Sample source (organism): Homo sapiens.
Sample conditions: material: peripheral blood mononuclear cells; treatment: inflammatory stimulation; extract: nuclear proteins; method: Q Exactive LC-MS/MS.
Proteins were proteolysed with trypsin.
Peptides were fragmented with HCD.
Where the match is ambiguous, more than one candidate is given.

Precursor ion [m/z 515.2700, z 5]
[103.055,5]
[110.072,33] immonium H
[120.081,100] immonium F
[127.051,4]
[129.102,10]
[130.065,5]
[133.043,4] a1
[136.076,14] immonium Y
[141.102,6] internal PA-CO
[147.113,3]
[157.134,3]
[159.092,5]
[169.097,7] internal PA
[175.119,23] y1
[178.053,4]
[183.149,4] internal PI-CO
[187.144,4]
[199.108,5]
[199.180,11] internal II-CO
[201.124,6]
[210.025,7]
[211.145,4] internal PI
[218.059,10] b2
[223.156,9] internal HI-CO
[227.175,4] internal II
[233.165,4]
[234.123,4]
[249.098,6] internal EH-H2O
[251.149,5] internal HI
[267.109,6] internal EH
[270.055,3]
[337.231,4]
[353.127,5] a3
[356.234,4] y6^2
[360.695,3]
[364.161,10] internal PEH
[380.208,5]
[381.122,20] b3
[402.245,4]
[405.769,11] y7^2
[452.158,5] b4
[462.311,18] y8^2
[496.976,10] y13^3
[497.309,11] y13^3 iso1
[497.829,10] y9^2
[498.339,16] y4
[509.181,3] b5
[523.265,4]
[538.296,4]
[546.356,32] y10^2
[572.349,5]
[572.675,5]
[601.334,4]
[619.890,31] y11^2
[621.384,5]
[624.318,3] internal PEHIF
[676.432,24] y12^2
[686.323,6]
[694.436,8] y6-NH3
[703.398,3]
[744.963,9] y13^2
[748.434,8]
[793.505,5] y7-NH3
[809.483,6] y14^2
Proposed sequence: C(cam)GYAGSN(deam)FPEHIFPALVGRPIIR
Confidence: favoured
Could also be: C(cam)GYAGSNFPEHIFPALVGRPIIR selected as M+1, outside chance
A deamidated peptide is hard to tell from a heavier isotope of the unmodified one.
Observed mass: 2571.314 Da